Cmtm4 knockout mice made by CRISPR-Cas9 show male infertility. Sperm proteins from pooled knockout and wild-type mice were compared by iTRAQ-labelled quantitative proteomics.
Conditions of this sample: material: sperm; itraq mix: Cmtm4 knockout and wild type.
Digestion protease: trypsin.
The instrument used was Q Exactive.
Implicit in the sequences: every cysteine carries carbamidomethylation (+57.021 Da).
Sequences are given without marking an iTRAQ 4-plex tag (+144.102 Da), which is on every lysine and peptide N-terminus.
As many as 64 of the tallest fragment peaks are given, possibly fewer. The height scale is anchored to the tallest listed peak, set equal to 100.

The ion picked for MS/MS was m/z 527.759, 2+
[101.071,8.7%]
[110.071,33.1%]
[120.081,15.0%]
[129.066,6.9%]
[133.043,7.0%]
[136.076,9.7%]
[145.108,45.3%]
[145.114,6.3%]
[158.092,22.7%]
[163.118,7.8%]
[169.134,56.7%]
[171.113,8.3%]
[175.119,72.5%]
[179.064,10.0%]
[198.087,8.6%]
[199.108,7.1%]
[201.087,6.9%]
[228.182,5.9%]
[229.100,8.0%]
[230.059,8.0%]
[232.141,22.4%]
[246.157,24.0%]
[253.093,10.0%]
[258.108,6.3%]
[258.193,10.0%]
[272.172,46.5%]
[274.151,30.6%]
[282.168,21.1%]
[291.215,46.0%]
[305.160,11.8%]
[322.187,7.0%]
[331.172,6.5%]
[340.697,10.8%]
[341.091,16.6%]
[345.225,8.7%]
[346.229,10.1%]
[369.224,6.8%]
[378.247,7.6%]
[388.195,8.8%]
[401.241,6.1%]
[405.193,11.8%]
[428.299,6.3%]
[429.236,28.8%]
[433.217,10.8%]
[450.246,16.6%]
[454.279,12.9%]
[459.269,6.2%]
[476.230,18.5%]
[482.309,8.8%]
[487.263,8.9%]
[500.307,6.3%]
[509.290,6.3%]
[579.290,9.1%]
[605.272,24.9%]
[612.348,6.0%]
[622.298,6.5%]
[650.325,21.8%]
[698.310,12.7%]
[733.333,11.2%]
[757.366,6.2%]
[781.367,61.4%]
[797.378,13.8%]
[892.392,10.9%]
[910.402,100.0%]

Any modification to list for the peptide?
No reportable modification.

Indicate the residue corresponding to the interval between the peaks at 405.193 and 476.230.
The distance between the peaks is 71.037, which fits the residue mass of alanine (A), 71.037.

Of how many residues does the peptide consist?
Residue count: 7.

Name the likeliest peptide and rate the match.
EMAEQFR (confidence 0.99)

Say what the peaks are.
{"Q immonium": 101.071, "F immonium": 120.081, "tag ion": 145.108, "y1-NH3": 158.092, "y1": 175.119, "a1": 246.157, "b1": 274.151, "y2-NH3": 305.160, "y2": 322.187, "b2": 405.193, "y3-NH3": 433.217, "y3": 450.246, "b3": 476.230, "y4": 579.290, "b4": 605.272, "y5": 650.325, "b5": 733.333, "y6": 781.367}

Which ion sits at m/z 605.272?
m/z 605.272 is labelled b4, which refers to the first 4 residues (EMAE), charge 1+.